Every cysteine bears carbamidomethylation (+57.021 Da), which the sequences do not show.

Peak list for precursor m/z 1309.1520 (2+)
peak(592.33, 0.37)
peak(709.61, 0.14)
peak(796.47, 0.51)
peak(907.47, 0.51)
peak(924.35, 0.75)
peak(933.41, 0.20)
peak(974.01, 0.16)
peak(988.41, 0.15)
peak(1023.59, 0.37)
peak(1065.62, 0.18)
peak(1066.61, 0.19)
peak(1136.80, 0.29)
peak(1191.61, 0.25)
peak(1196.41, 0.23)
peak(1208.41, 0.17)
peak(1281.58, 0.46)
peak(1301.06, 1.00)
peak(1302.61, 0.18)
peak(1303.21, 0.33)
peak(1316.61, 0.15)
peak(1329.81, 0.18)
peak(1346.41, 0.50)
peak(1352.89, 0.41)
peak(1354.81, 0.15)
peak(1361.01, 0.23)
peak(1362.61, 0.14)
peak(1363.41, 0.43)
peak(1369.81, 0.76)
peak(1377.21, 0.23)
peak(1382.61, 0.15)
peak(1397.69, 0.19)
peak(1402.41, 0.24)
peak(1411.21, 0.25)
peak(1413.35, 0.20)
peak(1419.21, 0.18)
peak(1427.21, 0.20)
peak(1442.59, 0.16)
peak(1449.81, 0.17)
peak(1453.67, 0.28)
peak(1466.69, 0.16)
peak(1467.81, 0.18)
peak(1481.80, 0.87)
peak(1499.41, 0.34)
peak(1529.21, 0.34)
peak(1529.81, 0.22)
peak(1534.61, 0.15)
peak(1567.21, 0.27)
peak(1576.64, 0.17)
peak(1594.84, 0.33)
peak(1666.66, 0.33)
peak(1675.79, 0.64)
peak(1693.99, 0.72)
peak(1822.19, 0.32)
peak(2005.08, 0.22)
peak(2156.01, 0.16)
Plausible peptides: {"IIEQEPLELSEAELVQGFENMAK": "fairly confident"}
Molecular formula: C115H185N27O40S
Precursor mass error: -3.8 ppm
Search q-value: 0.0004
Protein match: Trigger factor (tig, S7UND9)
Protein positions: 362-384
Species: Desulfococcus multivorans
Observed mass: 2616.289 Da
Peak labels:
peak(592.33, 0.37) y5
peak(709.61, 0.14) ?
peak(796.47, 0.51) y7
peak(907.47, 0.51) y8-NH3
peak(924.35, 0.75) y8
peak(933.41, 0.20) ?
peak(974.01, 0.16) ?
peak(988.41, 0.15) ?
peak(1023.59, 0.37) y9
peak(1065.62, 0.18) b9
peak(1066.61, 0.19) ?
peak(1136.80, 0.29) y10
peak(1191.61, 0.25) ?
peak(1196.41, 0.23) y21++
peak(1208.41, 0.17) ?
peak(1281.58, 0.46) b11
peak(1301.06, 1.00) prec-NH3++
peak(1302.61, 0.18) ?
peak(1303.21, 0.33) ?
peak(1316.61, 0.15) ?
peak(1329.81, 0.18) ?
peak(1346.41, 0.50) ?
peak(1352.89, 0.41) b12
peak(1354.81, 0.15) ?
peak(1361.01, 0.23) ?
peak(1362.61, 0.14) ?
peak(1363.41, 0.43) ?
peak(1369.81, 0.76) ?
peak(1377.21, 0.23) ?
peak(1382.61, 0.15) ?
peak(1397.69, 0.19) ?
peak(1402.41, 0.24) ?
peak(1411.21, 0.25) ?
peak(1413.35, 0.20) ?
peak(1419.21, 0.18) ?
peak(1427.21, 0.20) ?
peak(1442.59, 0.16) ?
peak(1449.81, 0.17) ?
peak(1453.67, 0.28) ?
peak(1466.69, 0.16) ?
peak(1467.81, 0.18) ?
peak(1481.80, 0.87) b13
peak(1499.41, 0.34) ?
peak(1529.21, 0.34) ?
peak(1529.81, 0.22) ?
peak(1534.61, 0.15) ?
peak(1567.21, 0.27) ?
peak(1576.64, 0.17) ?
peak(1594.84, 0.33) b14
peak(1666.66, 0.33) ?
peak(1675.79, 0.64) ?
peak(1693.99, 0.72) b15
peak(1822.19, 0.32) b16
peak(2005.08, 0.22) y18
peak(2156.01, 0.16) ?

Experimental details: The material is from Desulfococcus multivorans DSM 2059. The sample: strain: 1be1 (DSM 2059); material: cells; extract: whole-cell lysate, tryptic digest (soluble proteins, shotgun). The peptides result from digestion with trypsin. Analysis was carried out on Bruker Daltonics amaZon series. Fragments were measured at unit resolution, so match them within 0.5 m/z.